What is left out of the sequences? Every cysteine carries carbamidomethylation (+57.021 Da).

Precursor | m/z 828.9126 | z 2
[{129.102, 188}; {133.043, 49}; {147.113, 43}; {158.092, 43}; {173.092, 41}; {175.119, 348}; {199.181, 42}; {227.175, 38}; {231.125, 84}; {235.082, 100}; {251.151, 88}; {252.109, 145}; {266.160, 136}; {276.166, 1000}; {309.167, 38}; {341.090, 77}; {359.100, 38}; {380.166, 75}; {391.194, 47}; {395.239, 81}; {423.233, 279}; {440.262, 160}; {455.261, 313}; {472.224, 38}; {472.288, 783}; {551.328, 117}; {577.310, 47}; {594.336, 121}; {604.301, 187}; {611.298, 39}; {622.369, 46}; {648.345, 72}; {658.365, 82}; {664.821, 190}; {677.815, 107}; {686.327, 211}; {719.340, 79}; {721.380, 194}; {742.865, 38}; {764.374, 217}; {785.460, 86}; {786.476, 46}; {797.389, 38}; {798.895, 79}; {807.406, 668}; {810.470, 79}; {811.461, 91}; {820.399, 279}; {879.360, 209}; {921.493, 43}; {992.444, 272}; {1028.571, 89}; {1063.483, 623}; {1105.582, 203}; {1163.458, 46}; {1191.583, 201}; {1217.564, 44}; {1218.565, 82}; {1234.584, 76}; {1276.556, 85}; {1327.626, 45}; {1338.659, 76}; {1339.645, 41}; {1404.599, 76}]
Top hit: TAIHK(+43.01)ALCDNVDTR, 80%; or (+43.01)-TAIHKALCDNVDTR, 20%
From protein: Cysteine--tRNA ligase, cytoplasmic (CARS1, P49589) | Location: 499-512 | Protein's organism: Homo sapiens | Precursor neutral mass: 1655.811 Da
Fragment ions (top candidate):
| m/z | ion |
|---|---|
| 133.043 | immonium C(cam) |
| 158.092 | y1-NH3 |
| 173.092 | b2 |
| 175.119 | y1 |
| 251.151 | internal-IH |
| 276.166 | y2 |
| 309.167 | internal-HK(+43.01) |
| 391.194 | y3 |
| 395.239 | a4 |
| 423.233 | b4 |
| 577.310 | b5-NH3 |
| 594.336 | b5 |
| 604.301 | y5 |
| 648.345 | b6-NH3 |
| 677.815 | y11-NH3++ |
| 686.327 | y11++ |
| 719.340 | y6 |
| 742.865 | y12++ |
| 820.399 | precursor-NH3++ |
| 879.360 | y7 |
| 992.444 | y8 |
| 1063.483 | y9 |
| 1217.564 | y10-NH3 |
| 1234.584 | y10 |
Another precursor seems to contribute: NHQLYCNDCYLR, charge 2, m/z 828.36; its peaks: b2 252.109, b3 380.166, y4 611.298, y8 1163.458, y10 1404.599

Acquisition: Sample from Homo sapiens. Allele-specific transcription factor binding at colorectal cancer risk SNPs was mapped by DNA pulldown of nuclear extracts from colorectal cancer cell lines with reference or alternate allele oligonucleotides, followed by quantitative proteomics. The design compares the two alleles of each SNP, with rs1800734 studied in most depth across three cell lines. Conditions of this sample: strain: LoVo. Enzymatic digestion was performed using trypsin. Acquired with HCD fragmentation.